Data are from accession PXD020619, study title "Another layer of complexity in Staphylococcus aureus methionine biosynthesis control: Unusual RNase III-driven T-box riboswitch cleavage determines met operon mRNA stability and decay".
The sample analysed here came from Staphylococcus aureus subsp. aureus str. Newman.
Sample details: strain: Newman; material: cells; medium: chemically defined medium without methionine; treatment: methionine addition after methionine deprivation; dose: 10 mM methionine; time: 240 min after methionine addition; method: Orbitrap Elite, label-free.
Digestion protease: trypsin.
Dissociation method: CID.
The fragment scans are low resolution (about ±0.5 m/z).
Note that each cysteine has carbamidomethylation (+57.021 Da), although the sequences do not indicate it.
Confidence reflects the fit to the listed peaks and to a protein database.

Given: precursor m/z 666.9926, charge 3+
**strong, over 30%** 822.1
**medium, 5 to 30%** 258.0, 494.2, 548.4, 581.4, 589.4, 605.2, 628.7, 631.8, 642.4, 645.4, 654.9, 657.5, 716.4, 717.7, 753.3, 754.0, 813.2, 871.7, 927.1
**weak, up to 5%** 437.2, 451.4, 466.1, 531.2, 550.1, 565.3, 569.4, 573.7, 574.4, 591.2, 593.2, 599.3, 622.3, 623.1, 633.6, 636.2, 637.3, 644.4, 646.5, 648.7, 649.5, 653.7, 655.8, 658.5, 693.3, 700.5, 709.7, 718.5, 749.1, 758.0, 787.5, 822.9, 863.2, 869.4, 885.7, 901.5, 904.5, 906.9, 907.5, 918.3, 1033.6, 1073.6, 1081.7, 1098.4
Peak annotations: 531.2 y4, 645.4 y5, 716.4 y6, 787.5 y7, 901.5 y8, 589.4 y10^2, 717.7 y12^2, 753.3 y13^2, 822.1 y14^2, 548.4 y14^3, 871.7 y15^2, 581.4 y15^3, 906.9 y16^2, 605.2 y16^3, 628.7 y17^3, 258.0 b3, 494.2 b5, 565.3 b6, 693.3 b7, 1098.4 b10, 642.4 b12^2, 869.4 b16^2, 927.1 b17^2, 646.5 y5 M+1
Potential peptides:
1. DAAVHAQEFENAANLRDK - near certain, 99%
Formula: C84H131N27O30
Monoisotopic mass: 1997.9555 Da
Precursor error: +0.2 ppm
Cleavages seen: 15 of 17
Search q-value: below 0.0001
Protein: ATP-dependent Clp protease ATP-binding subunit ClpC (clpC, Q99W78)
Location: 428-445
Organism: Staphylococcus aureus
Neutral mass: 1997.956 Da